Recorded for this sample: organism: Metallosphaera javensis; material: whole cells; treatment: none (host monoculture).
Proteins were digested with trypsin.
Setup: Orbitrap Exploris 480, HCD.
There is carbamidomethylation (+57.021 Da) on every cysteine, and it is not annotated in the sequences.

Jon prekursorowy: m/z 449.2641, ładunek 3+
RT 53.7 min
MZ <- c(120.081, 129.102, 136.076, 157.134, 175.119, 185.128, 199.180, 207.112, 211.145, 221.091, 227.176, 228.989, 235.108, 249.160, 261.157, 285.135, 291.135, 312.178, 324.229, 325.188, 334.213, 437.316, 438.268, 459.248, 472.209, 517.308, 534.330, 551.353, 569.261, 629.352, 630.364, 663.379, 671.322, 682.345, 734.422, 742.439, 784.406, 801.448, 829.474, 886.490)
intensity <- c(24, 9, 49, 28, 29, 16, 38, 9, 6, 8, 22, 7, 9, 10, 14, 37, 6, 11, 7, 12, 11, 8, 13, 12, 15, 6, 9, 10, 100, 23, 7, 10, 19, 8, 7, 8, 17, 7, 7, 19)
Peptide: NPILLLIPCHR (50%) or NPILLIIPCHR (50%)
Leucine and isoleucine cannot be told apart here.
Precursor neutral mass: 1344.770 Da
Labelled peaks, assuming the first: y1 at 175.12 | y4(2+) at 285.14 | y2 at 312.18 | int. PIL at 324.23 | b3 at 325.19 | int. PILL at 437.32 | b4 at 438.27 | y3 at 472.21 | b5-NH3 at 534.33 | b5 at 551.35 | y4 at 569.26 | y5 at 682.35
Probable co-eluting peptide: ALLYGSIGIFHR (3+), giving b2 at 185.13 | y3 at 459.25 | y5 at 629.35 | y6 at 742.44 | y7 at 829.47 | y8 at 886.49